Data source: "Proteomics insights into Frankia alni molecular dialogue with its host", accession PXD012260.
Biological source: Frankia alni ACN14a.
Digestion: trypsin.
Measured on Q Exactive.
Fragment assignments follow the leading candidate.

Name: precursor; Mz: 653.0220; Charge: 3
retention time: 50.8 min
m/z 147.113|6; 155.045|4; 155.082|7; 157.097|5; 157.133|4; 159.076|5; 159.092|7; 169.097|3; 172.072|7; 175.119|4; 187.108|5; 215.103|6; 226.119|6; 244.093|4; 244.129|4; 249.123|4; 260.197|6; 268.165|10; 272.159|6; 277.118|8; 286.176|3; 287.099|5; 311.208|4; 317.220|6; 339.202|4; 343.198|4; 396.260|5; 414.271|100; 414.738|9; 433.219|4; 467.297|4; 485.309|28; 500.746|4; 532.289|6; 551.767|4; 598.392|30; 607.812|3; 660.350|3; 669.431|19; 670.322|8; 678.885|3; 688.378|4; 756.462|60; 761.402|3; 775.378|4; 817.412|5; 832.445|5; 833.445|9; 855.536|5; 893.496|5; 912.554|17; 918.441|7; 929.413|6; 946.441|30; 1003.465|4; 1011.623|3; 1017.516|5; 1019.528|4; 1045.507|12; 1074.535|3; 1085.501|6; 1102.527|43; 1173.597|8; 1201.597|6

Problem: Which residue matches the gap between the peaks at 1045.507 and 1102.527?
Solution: Delta = 57.020; match: glycine (G) (residue mass 57.021).

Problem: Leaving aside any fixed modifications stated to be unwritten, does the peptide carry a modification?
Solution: Nope.

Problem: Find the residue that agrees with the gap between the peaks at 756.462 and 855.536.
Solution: A residue mass of 99.068, that of valine (V), matches the observed gap of 99.074.

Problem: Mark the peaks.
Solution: 414.271 y4; 756.462 y8; 1102.527 b10; 598.392 y6; 946.441 b8; 485.309 y5; 669.431 y7; 912.554 y10; 1045.507 b9; 268.165 internal PGL; 277.118 internal FE; 1173.597 a11; 670.322 b6; 172.072 b2; 155.082 internal PG; 918.441 a8; 317.220 y3; 226.119 internal APG; 929.413 b8-NH3; 1085.501 b10-NH3; 260.197 y2; 532.289 internal VRFE; 272.159 internal SAL; 147.113 y1; 1201.597 b11; 157.097 internal VG; 159.076 internal SA; 187.108 internal VS; 855.536 y9; 287.099 b3; 396.260 y4-H2O; 893.496 y17²⁺; 1017.516 a9; 433.219 internal RFE; 339.202 internal LAPG; 343.198 internal VGVS; 155.045 b2-NH3; 249.123 internal FE-CO; 244.093 internal DQ; 244.129 internal GVS; 551.767 b10²⁺; 1074.535 a10; 1011.623 y11; 169.097 internal AP

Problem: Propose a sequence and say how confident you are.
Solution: GNDQVRFEVGVSALAPGLK
Probability correct: 99%

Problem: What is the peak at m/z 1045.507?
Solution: The ion b9 accounts for m/z 1045.507: the first 9 residues (GNDQVRFEV), charge 1+.

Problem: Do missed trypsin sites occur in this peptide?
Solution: The missed-cleavage count is 1, with no cut after R6.